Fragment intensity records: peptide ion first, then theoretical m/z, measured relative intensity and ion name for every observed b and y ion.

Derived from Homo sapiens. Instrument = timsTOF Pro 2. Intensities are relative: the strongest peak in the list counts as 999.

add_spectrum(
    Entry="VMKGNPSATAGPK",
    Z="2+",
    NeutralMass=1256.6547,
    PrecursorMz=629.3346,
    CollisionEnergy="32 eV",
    peak_mz=np.array([244.166, 416.233, 473.272, 530.276, 544.309, 627.328, 631.341, 728.394, 842.437, 886.445, 899.458, 1014.504, 1027.553, 1111.556]),
    RelativeIntensity=np.array([156, 662, 307, 223, 439, 331, 247, 999, 325, 481, 554, 66, 271, 229]),
    ann=["y2", "b4", "y5", "b5", "y6", "b6", "y7", "y8", "y9", "b9", "y10", "b11", "y11", "b12"]
)

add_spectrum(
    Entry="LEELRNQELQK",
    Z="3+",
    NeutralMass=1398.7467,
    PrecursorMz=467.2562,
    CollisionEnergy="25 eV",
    peak_mz=np.array([275.171, 388.255, 514.796, 517.298, 579.317, 643.839, 645.357, 755.405, 759.400, 883.463, 1012.506, 1125.590]),
    RelativeIntensity=np.array([340, 331, 421, 188, 685, 999, 121, 336, 54, 345, 350, 170]),
    ann=["y2", "y3", "y8++", "y4", "y9++", "y10++", "y5", "b6", "y6", "b7", "b8", "b9"]
)

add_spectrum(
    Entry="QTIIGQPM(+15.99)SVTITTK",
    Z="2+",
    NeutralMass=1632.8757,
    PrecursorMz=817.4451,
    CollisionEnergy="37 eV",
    peak_mz=np.array([230.114, 248.160, 343.198, 349.208, 456.282, 462.292, 513.303, 563.340, 641.362, 662.408, 738.414, 749.440, 885.450, 896.476, 993.529, 1071.550, 1121.587, 1172.598, 1178.609, 1285.682, 1291.693, 1404.777]),
    RelativeIntensity=np.array([999, 260, 319, 46, 192, 255, 91, 333, 319, 274, 201, 306, 105, 105, 219, 228, 55, 187, 410, 105, 242, 59]),
    ann=["b2", "y2", "b3", "y3", "b4", "y4", "b5", "y5", "b6", "y6", "b7", "y7", "b8", "y8", "y9", "b10", "y10", "b11", "y11", "b12", "y12", "y13"]
)

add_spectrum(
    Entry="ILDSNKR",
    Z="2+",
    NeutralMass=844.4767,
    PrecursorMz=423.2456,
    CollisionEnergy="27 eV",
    peak_mz=np.array([227.175, 303.214, 342.202, 417.257, 504.289, 619.316, 671.372, 732.400]),
    RelativeIntensity=np.array([68, 168, 164, 164, 211, 999, 135, 858]),
    ann=["b2", "y2", "b3", "y3", "y4", "y5", "b6", "y6"]
)

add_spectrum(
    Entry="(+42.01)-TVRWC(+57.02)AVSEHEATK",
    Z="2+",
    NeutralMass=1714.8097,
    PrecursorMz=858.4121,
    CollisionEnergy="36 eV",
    peak_mz=np.array([243.134, 585.299, 801.374, 816.382, 900.442, 915.451, 1131.510, 1131.525]),
    RelativeIntensity=np.array([833, 274, 856, 761, 999, 642, 452, 725]),
    ann=["b2", "y5", "y7", "b6", "y8", "b7", "y10", "b9"]
)

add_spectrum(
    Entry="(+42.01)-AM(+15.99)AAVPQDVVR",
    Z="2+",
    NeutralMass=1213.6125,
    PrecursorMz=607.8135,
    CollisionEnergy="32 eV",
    peak_mz=np.array([274.187, 373.256, 403.165, 599.286, 842.371, 941.440, 1040.508]),
    RelativeIntensity=np.array([239, 999, 554, 109, 348, 119, 119]),
    ann=["y2", "y3", "b4", "b6", "b8", "b9", "b10"]
)

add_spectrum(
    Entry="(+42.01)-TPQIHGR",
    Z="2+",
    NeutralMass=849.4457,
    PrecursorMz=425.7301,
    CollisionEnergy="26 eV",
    peak_mz=np.array([232.140, 369.177, 369.199, 482.261, 482.283, 619.320, 676.341]),
    RelativeIntensity=np.array([372, 55, 999, 167, 50, 123, 61]),
    ann=["y2", "b3", "y3", "b4", "y4", "b5", "b6"]
)

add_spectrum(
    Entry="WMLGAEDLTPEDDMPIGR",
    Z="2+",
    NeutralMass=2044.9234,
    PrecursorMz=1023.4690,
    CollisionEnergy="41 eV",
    peak_mz=np.array([431.211, 442.277, 488.233, 559.270, 573.318, 688.312, 688.345, 803.339, 916.423, 932.414, 1017.471, 1029.467, 1130.515, 1243.566, 1243.599, 1473.620, 1487.668]),
    RelativeIntensity=np.array([766, 122, 533, 355, 843, 899, 344, 699, 488, 644, 599, 710, 289, 233, 278, 999, 444]),
    ann=["b3", "y4", "b4", "b5", "y5", "b6", "y6", "b7", "b8", "y8", "b9", "y9", "y10", "b11", "y11", "b13", "y13"]
)

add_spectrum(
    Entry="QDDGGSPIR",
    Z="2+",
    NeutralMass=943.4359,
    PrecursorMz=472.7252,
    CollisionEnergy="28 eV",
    peak_mz=np.array([244.093, 288.203, 359.120, 385.256, 416.141, 472.288, 473.163, 529.309, 560.195, 586.331, 657.247, 701.358, 770.332, 816.385]),
    RelativeIntensity=np.array([152, 143, 67, 920, 15, 622, 47, 999, 71, 882, 44, 950, 44, 682]),
    ann=["b2", "y2", "b3", "y3", "b4", "y4", "b5", "y5", "b6", "y6", "b7", "y7", "b8", "y8"]
)